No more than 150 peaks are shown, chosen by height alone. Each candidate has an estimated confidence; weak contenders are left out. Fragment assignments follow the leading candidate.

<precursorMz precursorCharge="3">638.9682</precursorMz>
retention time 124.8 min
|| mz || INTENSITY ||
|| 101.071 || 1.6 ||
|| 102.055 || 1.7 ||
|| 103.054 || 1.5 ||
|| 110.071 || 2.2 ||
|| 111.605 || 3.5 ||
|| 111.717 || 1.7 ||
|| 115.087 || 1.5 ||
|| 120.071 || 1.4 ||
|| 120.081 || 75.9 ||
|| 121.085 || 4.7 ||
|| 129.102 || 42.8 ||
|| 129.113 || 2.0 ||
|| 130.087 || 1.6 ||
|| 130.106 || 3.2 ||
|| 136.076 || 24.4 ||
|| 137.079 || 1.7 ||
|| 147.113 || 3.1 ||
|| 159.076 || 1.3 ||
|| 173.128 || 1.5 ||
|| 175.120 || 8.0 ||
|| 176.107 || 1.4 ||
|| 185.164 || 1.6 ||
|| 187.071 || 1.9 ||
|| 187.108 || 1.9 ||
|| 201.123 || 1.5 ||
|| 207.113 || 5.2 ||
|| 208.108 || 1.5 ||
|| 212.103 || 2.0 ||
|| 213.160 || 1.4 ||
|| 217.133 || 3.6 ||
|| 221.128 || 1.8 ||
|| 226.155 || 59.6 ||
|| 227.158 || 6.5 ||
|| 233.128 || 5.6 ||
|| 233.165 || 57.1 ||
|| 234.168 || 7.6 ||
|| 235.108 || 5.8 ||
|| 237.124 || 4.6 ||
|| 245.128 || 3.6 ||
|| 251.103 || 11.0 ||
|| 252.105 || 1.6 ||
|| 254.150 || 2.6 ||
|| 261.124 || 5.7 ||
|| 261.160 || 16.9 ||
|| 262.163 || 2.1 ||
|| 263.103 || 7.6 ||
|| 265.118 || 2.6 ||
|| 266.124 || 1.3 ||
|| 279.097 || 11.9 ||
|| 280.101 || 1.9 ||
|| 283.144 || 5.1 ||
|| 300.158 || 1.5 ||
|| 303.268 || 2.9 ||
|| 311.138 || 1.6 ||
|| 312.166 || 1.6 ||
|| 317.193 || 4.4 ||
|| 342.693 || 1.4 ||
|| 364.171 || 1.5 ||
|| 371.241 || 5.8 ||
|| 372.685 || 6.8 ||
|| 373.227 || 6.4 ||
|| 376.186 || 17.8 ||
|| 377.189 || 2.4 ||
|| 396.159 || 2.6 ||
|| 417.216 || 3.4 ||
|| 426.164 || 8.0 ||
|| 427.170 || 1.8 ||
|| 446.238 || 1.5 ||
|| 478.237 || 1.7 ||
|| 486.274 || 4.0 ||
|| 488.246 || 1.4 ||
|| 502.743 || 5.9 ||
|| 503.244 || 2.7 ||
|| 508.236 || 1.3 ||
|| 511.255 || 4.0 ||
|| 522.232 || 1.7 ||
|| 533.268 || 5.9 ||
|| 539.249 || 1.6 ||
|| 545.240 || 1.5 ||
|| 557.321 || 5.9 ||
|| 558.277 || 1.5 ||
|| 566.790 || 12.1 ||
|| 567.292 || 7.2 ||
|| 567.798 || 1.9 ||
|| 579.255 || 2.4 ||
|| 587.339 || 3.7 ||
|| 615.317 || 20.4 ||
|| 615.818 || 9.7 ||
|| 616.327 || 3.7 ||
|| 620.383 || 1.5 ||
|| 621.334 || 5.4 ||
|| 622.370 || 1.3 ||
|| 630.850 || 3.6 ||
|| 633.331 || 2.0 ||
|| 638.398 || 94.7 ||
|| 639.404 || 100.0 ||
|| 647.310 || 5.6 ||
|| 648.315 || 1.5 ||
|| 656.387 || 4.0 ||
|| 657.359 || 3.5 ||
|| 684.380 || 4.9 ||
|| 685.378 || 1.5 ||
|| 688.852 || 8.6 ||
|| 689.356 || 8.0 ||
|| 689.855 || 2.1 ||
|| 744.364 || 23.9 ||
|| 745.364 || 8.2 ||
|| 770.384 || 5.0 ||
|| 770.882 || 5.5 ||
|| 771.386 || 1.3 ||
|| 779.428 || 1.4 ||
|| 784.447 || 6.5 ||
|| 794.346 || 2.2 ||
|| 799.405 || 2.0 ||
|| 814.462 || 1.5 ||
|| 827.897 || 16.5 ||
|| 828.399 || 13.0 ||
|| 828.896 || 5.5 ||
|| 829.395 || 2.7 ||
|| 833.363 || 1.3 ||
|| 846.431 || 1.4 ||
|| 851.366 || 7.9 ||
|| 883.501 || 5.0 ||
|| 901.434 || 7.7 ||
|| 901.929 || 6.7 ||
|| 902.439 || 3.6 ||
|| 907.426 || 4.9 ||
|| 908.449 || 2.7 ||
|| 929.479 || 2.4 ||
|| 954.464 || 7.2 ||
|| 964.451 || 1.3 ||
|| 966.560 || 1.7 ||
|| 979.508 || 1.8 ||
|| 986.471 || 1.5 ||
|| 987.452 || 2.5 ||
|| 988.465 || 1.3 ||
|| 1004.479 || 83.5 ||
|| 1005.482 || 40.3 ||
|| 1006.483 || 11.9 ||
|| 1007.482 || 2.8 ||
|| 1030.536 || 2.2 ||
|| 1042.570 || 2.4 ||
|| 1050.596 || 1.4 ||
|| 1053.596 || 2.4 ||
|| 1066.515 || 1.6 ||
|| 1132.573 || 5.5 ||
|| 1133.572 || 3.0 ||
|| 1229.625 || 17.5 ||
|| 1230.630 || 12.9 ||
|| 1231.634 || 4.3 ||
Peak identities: y1 +R = 175.120, y6 = 684.380, y6(2+) = 342.693, y7 +D = 799.405, y15(2+) = 907.426, b2 +TY = 265.118, b8 = 987.452, a2 = 237.124, immonium Q = 101.071, immonium E = 102.055, immonium F = 120.081, immonium R = 129.113, immonium Y = 136.076, immonium F isotope = 121.085, immonium Y isotope = 137.079, y6 isotope = 685.378, b8 isotope = 988.465
Sequence: TYVDPFTYEDPNQAVR
Confidence in the match: 0.90
Next best: -
Molecular formula: C86H123N21O29; Calculated mass: 1913.8796 Da; Precursor error: +1.7 ppm; Explained intensity: 12%; Source protein: Ephrin type-A receptor 4 (EPHA4, P54764); Position in protein: 595-610; Organism: Homo sapiens
Probable second peptide in the scan: LFDYFPKPYPNSEAAR (3+), giving b2 = 261.160, y3 = 317.193, b3 = 376.186, y4 = 446.238, y5 = 533.268, b4 = 539.249, y6 = 647.310, y7 = 744.364, y9 = 1004.479, y10 = 1132.573, y11 = 1229.625

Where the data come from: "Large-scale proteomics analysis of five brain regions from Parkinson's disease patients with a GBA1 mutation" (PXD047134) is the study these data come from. Organism(s): Homo sapiens. The sample: material: brain tissue; clinical group: idiopathic Parkinson's disease. Digestion of the proteins employed trypsin. Note that the data were acquired on Q Exactive HF with HCD fragmentation.